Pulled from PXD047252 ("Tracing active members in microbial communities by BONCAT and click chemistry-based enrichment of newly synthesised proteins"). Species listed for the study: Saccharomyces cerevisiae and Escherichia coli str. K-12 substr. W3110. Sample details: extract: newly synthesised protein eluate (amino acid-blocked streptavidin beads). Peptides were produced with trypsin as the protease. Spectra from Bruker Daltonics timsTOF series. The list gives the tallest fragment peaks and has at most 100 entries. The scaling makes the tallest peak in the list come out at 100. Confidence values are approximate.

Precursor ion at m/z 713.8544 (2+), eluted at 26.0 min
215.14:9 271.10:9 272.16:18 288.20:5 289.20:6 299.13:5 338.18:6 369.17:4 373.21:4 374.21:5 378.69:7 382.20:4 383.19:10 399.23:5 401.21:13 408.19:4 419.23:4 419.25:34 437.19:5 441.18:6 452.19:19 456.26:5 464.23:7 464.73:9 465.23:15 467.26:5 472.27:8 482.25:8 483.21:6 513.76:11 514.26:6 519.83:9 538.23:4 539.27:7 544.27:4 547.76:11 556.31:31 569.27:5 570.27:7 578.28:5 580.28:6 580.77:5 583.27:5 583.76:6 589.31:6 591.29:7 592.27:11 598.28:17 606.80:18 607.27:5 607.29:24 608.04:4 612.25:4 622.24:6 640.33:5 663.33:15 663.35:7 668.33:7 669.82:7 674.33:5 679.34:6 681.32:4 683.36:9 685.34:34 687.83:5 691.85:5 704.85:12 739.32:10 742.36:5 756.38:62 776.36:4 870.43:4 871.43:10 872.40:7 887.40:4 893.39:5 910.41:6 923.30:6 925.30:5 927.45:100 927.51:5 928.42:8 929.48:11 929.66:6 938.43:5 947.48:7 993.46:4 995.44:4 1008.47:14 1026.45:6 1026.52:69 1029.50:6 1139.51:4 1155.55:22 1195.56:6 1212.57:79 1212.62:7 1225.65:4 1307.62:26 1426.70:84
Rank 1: TLGEVGNAEHMLR (99%)
Error: -6.4 ppm
Explained intensity: 63%
Cleavages seen: 11 of 12
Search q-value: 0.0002
Organism: Escherichia coli
Observed mass: 1425.694 Da
Peptide ends: one end was not made by the enzyme
Identified fragments:
288.20 y2 +LR
419.25 y3 +M
556.31 y4 +H
685.34 y5 +E
756.38 y6 +A
378.69 y6++
870.43 y7 +N
927.45 y8 +G
464.23 y8++
1026.52 y9 +V
513.76 y9++
1155.55 y10 +E
578.28 y10++
1212.57 y11 +G
606.80 y11++
663.33 y12++ +L
215.14 b2 +TL
272.16 b3 +G
401.21 b4 +E
742.36 b8
871.43 b9 +E
1008.47 b10 +H
1139.51 b11 +M
910.41 y8-NH3
569.27 y10-H2O++
1195.56 y11-NH3
598.28 y11-NH3++
383.19 b4-H2O
482.25 b5-H2O
539.27 b6-H2O
373.21 a4
704.85 precursor-H2O++
1426.70 precursor
607.29 y11++ isotope